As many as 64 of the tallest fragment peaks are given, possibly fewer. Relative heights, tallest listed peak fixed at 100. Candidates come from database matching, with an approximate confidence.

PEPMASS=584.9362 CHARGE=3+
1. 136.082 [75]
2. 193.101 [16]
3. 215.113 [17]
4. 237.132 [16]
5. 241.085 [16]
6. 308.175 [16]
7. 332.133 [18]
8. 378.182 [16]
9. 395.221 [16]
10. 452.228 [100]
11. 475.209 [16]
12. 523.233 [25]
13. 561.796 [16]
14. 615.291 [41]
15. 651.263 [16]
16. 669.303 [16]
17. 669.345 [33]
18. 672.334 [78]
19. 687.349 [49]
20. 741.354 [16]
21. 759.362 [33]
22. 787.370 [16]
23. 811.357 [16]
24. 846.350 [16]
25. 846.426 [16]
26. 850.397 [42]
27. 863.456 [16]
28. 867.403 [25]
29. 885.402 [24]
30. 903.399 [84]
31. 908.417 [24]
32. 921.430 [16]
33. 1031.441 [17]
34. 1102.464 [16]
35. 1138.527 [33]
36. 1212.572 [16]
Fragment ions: 452.228 -> y4+, 903.399 -> y9+, 672.334 -> y6+, 687.349 -> b6+, 850.397 -> b7+, 615.291 -> y5+, 759.362 -> y7+, 1138.527 -> b11+, 885.402 -> y9-H2O+, 215.113 -> y2-NH3+, 378.182 -> y3-NH3+, 395.221 -> y3+, 651.263 -> b12++, 669.303 -> b6-H2O+, 741.354 -> y7-H2O+, 846.350 -> y8+
Top candidate: KAQEETYGSSGYGYGR
Match confidence: good, 90%
Mods: none
Calculated monoisotopic mass: 1751.7751 Da
Bond coverage: 8 of 15
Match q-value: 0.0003
Residues whose order the peaks leave open: K1-T6, Y14-R16

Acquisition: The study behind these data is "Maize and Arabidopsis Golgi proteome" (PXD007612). Species in the dataset: Arabidopsis thaliana and Zea mays. Proteins were subjected to digestion with trypsin. Instrument for these spectra: TripleTOF 5600.